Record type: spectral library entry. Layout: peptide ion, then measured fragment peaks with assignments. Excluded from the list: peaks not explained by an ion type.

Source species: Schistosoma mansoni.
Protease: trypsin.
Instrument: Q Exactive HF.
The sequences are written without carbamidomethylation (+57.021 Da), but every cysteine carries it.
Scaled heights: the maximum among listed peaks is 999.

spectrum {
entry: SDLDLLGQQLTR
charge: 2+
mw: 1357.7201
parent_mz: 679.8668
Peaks
175.118   124 y1
201.123   55 DL-CO internal
203.066   56 b2
229.118   63 DL internal
276.166   41 y2
288.155   29 a3
314.146   24 GQQ internal
316.150   60 b3
344.145   25 DLD internal
431.178   144 b4
517.310   46 y4
645.366   36 y5
685.362   37 y6-NH3
702.387   999 y6
815.470   584 y7
928.555   233 y8
1043.583   132 y9
}
Chance of being right: 99%

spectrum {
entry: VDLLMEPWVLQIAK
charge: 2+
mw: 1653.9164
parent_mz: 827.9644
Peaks
147.112   74 y1
215.102   143 b2
328.185   437 b3
342.202   135 DLL internal
383.207   148 PWV internal
454.299   79 VLQI internal
496.289   95 PWVL internal
572.376   97 y5
737.433   103 PWVLQI internal
954.574   999 y8
1083.623   230 y9
}
Chance of being right: 99%

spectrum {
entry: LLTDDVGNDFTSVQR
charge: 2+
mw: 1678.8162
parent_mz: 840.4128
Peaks
120.080   83 imm. F
175.119   60 y1
187.107   22 SV internal
199.180   243 a2
215.102   10 DV internal
215.139   32 LT internal
217.082   37 TD internal
227.175   124 b2
286.150   12 y2-NH3
303.177   55 y2
314.098   14 TDD-H2O internal
328.223   18 b3
330.129   14 DDV internal
332.108   150 TDD internal
402.245   19 y3
431.179   37 TDDV internal
445.192   35 LTDD internal
489.276   81 y4
540.266   41 b5-H2O
558.276   39 b5
590.325   95 y5
719.382   10 y6-H2O
737.392   293 y6
852.418   122 y7
966.461   181 y8
1005.476   26 y9-H2O
1006.453   84 y9-NH3
1023.484   999 y9
1122.550   294 y10
1220.559   11 y11-NH3
1237.578   218 y11
1352.604   176 y12
1435.642   25 y13-H2O
1453.649   341 y13
}
Chance of being right: 99%

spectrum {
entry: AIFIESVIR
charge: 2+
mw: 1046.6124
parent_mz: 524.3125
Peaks
84.045   109 imm. E-H2O
86.097   995 imm. L/I
102.055   43 imm. E
120.081   569 imm. F
157.133   540 a2
175.119   149 y1
185.129   177 b2
233.164   300 IF-CO internal
261.159   50 IF internal
288.203   40 y2
474.305   203 y4
603.344   848 y5
716.428   507 y6
863.495   999 y7
}
Chance of being right: 99%